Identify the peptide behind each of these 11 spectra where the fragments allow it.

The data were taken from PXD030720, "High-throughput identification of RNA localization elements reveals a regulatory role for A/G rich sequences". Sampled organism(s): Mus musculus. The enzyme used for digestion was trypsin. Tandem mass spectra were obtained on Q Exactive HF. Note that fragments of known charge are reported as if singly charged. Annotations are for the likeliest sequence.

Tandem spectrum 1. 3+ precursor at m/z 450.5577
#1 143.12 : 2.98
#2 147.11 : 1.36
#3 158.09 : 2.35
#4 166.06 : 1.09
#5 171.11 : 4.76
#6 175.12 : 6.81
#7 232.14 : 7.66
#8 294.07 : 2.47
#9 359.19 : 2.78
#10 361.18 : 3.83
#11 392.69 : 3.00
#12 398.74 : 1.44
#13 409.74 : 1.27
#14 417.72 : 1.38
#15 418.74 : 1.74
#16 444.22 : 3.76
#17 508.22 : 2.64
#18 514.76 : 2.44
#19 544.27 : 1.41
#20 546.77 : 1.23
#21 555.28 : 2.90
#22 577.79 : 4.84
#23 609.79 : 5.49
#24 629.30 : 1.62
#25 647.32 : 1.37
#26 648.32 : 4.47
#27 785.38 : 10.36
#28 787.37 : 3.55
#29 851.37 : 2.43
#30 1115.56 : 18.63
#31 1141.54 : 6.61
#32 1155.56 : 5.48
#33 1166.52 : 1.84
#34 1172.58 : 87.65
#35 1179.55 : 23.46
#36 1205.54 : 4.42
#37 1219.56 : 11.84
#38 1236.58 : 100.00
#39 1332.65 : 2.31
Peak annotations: 175.12 (y1 +R), 232.14 (y2 +G), 361.18 (y3 +E), 508.22 (y4 +M[Oxidation]), 851.37 (y8), 546.77 (y10++ +GR[Dimethyl]), 1179.55 (y11 +S), 1236.58 (y12 +G), 171.11 (b2 +LG), 158.09 (y1-NH3), 444.22 (y4-CH4SO), 629.30 (y6-CH4SO), 787.37 (y8-CH4SO), 514.76 (y10-CH4SO++), 1115.56 (y11-CH4SO), 1172.58 (y12-CH4SO), 1219.56 (y12-NH3), 609.79 (y12-H2O++), 143.12 (a2)
Best candidate: LGSGR[Dimethyl]GTGQM[Oxidation]EGR (confidence 85%)
Mods: dimethylation on R5 and oxidation on M10
Calculated monoisotopic mass: 1348.6517 Da
Cleavages seen: 8 of 12
Neutral mass: 1348.651 Da

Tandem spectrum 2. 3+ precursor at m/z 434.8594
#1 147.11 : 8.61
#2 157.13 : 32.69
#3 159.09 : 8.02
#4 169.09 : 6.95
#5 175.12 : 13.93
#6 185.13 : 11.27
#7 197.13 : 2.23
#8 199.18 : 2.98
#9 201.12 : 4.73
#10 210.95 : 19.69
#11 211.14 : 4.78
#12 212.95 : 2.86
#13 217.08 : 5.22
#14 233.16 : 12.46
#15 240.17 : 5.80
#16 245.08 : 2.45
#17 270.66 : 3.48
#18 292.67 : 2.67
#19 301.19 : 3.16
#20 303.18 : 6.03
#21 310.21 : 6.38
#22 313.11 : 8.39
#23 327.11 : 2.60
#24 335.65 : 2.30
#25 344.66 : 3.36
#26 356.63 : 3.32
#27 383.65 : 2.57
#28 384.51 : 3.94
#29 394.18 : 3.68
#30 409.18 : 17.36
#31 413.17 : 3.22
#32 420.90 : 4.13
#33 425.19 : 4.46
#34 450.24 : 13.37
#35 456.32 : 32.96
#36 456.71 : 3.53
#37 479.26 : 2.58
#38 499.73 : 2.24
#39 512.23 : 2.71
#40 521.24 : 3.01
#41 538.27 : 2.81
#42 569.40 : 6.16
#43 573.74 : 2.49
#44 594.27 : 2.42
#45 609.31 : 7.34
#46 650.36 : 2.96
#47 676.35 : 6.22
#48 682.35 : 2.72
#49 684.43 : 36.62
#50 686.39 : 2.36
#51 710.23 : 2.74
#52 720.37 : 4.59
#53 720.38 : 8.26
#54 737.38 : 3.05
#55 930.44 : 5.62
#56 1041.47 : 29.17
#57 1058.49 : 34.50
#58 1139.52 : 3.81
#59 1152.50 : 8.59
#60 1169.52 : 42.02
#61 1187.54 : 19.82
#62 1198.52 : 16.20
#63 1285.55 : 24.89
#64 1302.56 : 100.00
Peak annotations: 175.12 (y1 +R), 303.18 (y2 +Q), 450.24 (y3 +F), 650.36 (y5 +SL), 409.18 (y6++ +E[Cation:Ca]), 930.44 (y7 +L), 1058.49 (y8 +Q), 1187.54 (y9 +E), 594.27 (y9++), 245.08 (b2 +DE), 456.71 (y7-H2O++), 1041.47 (y8-NH3), 521.24 (y8-NH3++), 1169.52 (y9-H2O), 217.08 (a2), 1302.56 (p)
Best candidate: DEQLESLFQR plus a calcium ion in place of two protons (+37.947 Da), site not determined (confidence 90%)
Neutral mass: 1301.556 Da

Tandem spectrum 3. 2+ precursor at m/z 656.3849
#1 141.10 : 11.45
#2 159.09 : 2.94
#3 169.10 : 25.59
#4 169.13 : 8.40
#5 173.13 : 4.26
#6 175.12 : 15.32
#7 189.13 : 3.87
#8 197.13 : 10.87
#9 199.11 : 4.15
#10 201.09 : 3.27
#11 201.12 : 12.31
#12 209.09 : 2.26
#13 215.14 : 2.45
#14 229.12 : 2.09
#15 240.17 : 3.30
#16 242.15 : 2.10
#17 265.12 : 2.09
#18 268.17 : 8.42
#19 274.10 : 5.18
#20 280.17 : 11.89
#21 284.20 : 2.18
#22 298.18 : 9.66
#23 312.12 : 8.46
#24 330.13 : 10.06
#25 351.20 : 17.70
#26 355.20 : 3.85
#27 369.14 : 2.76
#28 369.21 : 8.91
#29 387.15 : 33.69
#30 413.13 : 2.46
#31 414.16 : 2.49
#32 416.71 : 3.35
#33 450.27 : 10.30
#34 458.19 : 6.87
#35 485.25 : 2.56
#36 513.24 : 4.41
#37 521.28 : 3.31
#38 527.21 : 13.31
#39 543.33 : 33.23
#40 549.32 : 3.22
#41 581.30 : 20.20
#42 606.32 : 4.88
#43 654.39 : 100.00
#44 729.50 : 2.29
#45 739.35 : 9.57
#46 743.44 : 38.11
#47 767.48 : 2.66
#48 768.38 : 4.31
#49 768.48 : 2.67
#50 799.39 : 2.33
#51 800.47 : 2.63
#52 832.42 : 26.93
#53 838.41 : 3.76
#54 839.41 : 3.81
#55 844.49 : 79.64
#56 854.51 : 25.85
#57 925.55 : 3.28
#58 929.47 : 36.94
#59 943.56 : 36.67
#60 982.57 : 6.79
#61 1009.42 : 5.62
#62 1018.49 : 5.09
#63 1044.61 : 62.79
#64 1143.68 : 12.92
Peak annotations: 189.13 (y1 +R[Methyl]), 543.33 (y5), 743.44 (y7 +SL), 844.49 (y8 +T), 943.56 (y9 +V), 1044.61 (y10 +T), 1143.68 (y11 +V), 169.10 (b2 +AP), 268.17 (b3 +V), 369.21 (b4 +T), 925.55 (y9-H2O), 351.20 (b4-H2O), 450.27 (b5-H2O), 141.10 (a2), 240.17 (a3), 169.13 (internal-PV-CO), 173.13 (internal-VT-CO), 197.13 (internal-PV), 201.12 (internal-VT), 280.17 (internal-PVT-H2O), 298.18 (internal-PVT), 355.20 (internal-PASV)
Best candidate: APVTVTSLPASVR[Methyl] (confidence 65%)
Neutral mass: 1310.755 Da

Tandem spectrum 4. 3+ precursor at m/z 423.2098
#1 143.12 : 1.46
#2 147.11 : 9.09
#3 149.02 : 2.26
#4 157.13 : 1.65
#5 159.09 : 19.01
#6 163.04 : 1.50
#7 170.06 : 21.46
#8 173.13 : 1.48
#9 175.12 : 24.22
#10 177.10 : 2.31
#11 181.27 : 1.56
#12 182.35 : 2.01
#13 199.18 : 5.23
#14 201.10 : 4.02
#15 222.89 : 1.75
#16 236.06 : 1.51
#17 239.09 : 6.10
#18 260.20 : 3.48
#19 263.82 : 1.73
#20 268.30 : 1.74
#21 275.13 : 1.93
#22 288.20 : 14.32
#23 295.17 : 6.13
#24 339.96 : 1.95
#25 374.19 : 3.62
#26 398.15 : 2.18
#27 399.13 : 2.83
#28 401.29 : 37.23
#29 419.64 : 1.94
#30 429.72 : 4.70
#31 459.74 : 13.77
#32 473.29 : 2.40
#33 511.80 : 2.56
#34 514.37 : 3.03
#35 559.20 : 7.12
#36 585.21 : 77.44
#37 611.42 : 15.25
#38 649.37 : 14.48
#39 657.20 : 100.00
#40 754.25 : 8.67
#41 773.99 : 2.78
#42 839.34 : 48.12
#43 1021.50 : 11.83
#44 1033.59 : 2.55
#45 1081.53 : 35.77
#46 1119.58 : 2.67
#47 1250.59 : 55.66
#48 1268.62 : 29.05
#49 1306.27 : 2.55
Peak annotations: 175.12 (y1 +R), 288.20 (y2 +I), 401.29 (y3 +L), 514.37 (y4 +I), 611.42 (y5 +P), 459.74 (y8++ +GPD[Cation:Ca]), 1081.53 (y9 +Y), 657.20 (b5), 754.25 (b6 +P), 374.19 (y6-NH3++), 159.09 (immonium W)
Best candidate: WYGPDPILIR with a calcium ion in place of two protons (+37.947 Da); the site is not settled (confidence 90%)
Neutral mass: 1266.608 Da

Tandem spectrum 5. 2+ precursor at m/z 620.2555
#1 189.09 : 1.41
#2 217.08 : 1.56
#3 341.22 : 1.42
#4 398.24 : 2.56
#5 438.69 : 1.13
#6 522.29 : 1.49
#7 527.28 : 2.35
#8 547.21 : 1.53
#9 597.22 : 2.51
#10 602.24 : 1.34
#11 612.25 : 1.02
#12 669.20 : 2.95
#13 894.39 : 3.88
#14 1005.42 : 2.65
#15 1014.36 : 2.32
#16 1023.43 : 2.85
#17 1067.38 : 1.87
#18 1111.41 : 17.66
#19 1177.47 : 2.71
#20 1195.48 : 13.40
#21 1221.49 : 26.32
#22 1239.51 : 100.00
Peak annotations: 341.22 (y3 +PPK), 398.24 (y4 +G), 527.28 (y5 +E), 894.39 (y8 +TLD[Cation:Ca]), 1023.43 (y9 +E), 217.08 (b2 +SE), 438.69 (y8-H2O++), 1005.42 (y9-H2O), 189.09 (a2), 1239.51 (p)
Best candidate: SEETLDEGPPK, carrying a calcium ion in place of two protons (+37.947 Da) at an undetermined site (confidence 40%)
Neutral mass: 1238.496 Da

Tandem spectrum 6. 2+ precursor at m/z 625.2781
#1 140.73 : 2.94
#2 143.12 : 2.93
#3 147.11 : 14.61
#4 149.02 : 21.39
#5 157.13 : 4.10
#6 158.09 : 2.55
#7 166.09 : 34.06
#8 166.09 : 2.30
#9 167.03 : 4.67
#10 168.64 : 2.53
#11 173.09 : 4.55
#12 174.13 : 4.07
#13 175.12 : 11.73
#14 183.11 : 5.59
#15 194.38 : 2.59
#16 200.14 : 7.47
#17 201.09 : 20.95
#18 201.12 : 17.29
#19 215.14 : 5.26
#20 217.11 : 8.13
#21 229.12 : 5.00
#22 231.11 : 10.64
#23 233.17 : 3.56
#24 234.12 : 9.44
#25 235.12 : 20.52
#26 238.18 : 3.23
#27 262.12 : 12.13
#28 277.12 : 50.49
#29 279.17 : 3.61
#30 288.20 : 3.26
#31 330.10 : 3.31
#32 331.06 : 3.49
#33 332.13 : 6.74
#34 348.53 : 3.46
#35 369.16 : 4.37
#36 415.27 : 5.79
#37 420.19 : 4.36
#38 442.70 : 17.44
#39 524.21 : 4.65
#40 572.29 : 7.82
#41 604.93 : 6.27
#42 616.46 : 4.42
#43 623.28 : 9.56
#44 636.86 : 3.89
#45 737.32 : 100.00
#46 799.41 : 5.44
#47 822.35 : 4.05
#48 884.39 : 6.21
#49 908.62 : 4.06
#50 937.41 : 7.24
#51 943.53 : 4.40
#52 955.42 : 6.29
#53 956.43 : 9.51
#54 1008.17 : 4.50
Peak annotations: 166.09 (y1 +F), 235.12 (b2 +HP), 524.21 (b5 +DSS), 623.28 (b6 +V), 737.32 (b7 +N), 369.16 (b7++), 884.39 (b8 +F), 442.70 (b8++), 955.42 (b9 +A), 277.12 (y2-H2O), 217.11 (b2-H2O), 332.13 (b3-H2O), 937.41 (b9-H2O), 173.09 (internal-AE-CO), 201.09 (internal-AE), 234.12 (internal-NF-CO), 262.12 (internal-NF)
Best candidate: HPDSSVNFAEF (confidence 99%)
Mods: none
Calculated monoisotopic mass: 1248.5411 Da
Cleavages seen: 7 of 10
Neutral mass: 1248.542 Da

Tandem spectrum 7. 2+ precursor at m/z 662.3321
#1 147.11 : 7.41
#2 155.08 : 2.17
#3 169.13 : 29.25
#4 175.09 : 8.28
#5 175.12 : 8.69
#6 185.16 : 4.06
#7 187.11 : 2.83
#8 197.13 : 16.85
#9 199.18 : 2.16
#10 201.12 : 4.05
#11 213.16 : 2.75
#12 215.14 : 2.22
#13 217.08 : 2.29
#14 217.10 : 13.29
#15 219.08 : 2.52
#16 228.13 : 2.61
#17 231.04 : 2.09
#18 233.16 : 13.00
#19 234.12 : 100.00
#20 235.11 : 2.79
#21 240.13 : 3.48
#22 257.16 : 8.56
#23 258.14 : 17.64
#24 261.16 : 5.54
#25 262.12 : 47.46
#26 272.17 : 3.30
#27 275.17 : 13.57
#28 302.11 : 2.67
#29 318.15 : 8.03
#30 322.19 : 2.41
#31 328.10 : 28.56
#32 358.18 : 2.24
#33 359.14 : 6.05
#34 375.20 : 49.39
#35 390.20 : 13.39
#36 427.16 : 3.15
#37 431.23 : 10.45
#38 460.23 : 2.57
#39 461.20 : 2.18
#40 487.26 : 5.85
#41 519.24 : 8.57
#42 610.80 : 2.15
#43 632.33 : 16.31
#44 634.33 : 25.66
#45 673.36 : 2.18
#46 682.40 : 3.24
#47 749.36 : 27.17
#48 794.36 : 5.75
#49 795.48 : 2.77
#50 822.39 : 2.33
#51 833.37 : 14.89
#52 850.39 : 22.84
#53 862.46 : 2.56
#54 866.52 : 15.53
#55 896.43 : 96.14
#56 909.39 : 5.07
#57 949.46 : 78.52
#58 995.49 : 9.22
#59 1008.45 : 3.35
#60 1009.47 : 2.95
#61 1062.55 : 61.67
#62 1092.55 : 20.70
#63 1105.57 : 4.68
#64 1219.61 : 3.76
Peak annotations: 147.11 (y1 +K), 275.17 (y2 +Q), 390.20 (y3 +D), 519.24 (y4 +E), 632.33 (y5 +L), 850.39 (y6 +W[Dioxidation]), 949.46 (y7 +V), 1062.55 (y8 +I), 262.12 (b2 +NF), 375.20 (b3 +I), 257.16 (y2-H2O), 258.14 (y2-NH3), 833.37 (y6-NH3), 358.18 (b3-NH3), 234.12 (a2), 185.16 (internal-IV-CO), 213.16 (internal-IV), 233.16 (internal-FI-CO), 261.16 (internal-FI), 318.15 (internal-VW[Dioxidation]), 431.23 (internal-IVW[Dioxidation]), 461.20 (internal-W[Dioxidation]LE)
Best candidate: NFIVW[Dioxidation]LEDQK (confidence 90%)
Mods: dioxidation on W5
Calculated monoisotopic mass: 1322.6507 Da
Cleavages seen: 8 of 9
Neutral mass: 1322.650 Da

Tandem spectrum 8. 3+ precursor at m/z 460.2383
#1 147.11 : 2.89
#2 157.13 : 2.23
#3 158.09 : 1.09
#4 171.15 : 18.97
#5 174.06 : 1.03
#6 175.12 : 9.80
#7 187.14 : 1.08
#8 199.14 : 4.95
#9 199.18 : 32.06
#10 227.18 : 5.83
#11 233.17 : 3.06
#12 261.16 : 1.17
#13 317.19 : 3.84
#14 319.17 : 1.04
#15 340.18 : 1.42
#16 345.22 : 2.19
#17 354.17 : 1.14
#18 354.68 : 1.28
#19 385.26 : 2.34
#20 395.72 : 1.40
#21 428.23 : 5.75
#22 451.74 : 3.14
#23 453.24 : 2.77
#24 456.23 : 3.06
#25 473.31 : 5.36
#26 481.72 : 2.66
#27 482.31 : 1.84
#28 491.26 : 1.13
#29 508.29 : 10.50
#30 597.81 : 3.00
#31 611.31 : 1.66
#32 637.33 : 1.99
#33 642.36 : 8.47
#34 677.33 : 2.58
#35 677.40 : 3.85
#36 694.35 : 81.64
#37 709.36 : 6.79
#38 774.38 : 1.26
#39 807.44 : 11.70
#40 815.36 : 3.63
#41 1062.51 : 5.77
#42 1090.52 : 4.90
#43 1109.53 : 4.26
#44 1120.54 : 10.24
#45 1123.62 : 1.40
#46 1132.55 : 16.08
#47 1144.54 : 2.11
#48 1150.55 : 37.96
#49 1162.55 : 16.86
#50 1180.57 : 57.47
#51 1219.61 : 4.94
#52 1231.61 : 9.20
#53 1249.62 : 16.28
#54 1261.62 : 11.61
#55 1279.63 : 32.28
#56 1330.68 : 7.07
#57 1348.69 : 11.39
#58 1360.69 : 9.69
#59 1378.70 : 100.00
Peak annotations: nothing assigned
Best candidate: none found
Neutral mass: 1377.693 Da

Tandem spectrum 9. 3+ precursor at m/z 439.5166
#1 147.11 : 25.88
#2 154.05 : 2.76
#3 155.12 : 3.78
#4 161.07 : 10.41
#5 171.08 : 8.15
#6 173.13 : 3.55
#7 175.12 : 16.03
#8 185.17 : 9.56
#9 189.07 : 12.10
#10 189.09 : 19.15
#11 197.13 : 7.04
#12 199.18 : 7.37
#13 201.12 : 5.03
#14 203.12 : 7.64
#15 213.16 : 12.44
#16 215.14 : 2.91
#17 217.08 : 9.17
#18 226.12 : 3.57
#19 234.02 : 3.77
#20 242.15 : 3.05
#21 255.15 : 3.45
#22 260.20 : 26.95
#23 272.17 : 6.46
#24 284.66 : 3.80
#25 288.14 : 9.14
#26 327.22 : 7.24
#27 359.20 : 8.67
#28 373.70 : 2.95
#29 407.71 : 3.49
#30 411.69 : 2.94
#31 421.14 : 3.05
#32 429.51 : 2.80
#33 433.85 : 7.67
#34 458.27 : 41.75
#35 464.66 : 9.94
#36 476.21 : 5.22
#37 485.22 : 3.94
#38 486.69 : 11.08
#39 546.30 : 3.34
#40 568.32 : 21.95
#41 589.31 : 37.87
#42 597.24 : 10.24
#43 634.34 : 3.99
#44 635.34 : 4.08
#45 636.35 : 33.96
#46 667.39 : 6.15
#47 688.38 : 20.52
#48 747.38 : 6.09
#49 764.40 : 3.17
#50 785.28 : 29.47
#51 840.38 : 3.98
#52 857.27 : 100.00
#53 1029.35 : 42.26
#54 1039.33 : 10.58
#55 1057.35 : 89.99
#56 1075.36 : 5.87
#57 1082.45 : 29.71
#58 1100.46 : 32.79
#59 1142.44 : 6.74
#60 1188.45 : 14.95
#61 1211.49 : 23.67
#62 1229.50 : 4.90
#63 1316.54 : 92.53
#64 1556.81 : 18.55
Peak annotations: 147.11 (y1 +K), 260.20 (y2 +L), 840.38 (y7), 485.22 (y8++ +E), 1100.46 (y9 +M), 1229.50 (y10 +E), 217.08 (b2 +SE), 857.27 (b7), 1057.35 (b9 +AE), 411.69 (y7-H2O++), 476.21 (y8-H2O++), 1082.45 (y9-H2O), 1211.49 (y10-H2O), 1039.33 (b9-H2O), 189.09 (a2), 1029.35 (a9), 1316.54 (p)
Best candidate: SEMEVQDAELK with a calcium ion in place of two protons (+37.947 Da) (unlocalised) (confidence 90%)
Neutral mass: 1315.528 Da

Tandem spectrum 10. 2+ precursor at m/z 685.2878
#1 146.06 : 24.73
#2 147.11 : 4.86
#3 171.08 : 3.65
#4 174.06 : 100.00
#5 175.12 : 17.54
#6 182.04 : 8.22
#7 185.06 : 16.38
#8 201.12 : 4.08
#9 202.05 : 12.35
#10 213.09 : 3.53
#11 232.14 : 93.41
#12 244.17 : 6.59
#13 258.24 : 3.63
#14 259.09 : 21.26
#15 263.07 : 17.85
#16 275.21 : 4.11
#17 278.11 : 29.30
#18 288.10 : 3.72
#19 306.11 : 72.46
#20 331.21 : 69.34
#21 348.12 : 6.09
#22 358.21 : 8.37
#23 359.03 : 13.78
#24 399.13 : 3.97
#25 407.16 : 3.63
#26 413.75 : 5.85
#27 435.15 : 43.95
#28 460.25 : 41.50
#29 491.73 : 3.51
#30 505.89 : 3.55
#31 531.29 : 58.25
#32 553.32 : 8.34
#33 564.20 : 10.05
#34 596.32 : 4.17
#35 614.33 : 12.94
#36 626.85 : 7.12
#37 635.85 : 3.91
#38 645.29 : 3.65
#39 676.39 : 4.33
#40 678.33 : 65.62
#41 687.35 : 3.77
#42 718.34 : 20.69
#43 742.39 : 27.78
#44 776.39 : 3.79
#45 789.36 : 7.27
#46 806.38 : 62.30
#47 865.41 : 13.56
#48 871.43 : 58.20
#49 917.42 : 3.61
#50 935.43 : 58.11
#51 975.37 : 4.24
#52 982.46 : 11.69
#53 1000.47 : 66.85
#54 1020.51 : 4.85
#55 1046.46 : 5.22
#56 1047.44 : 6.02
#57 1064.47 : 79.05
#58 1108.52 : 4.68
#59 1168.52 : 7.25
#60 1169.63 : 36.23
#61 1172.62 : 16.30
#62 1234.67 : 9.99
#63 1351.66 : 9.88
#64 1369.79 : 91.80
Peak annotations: 175.12 (y1 +R), 232.14 (y2 +G), 331.21 (y3 +V), 460.25 (y4 +E), 531.29 (y5 +A), 678.33 (y6 +M[Oxidation]), 806.38 (y7 +Q), 935.43 (y8 +E), 1064.47 (y9 +E), 306.11 (b2 +SW[Dioxidation]), 435.15 (b3 +E), 564.20 (b4 +E), 614.33 (y6-CH4SO), 742.39 (y7-CH4SO), 789.36 (y7-NH3), 871.43 (y8-CH4SO), 917.42 (y8-H2O), 1000.47 (y9-CH4SO), 1046.46 (y9-H2O), 1047.44 (y9-NH3), 288.10 (b2-H2O), 975.37 (b8-CH4SO), 278.11 (a2), 407.16 (a3), 259.09 (internal-EE), 348.12 (internal-W[Dioxidation]E)
Best candidate: SW[Dioxidation]EEQM[Oxidation]AEVGR (confidence 90%)
Mods: dioxidation on W2 and oxidation on M6
Calculated monoisotopic mass: 1368.5616 Da
Cleavages seen: 9 of 10
Neutral mass: 1368.561 Da

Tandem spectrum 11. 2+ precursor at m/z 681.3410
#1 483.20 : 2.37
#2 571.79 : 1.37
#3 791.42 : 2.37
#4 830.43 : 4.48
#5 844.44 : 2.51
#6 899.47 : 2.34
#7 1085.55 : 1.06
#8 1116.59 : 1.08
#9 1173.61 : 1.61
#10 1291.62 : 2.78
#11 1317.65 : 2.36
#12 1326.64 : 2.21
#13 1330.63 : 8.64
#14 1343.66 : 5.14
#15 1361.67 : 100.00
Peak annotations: 1116.59 (y11), 1173.61 (y12 +G), 844.44 (y8-NH3), 483.20 (b6-H2O), 1361.67 (p)
Best candidate: GMGPGTPAGYGR[Dimethyl]GR (confidence 30%)
Neutral mass: 1360.667 Da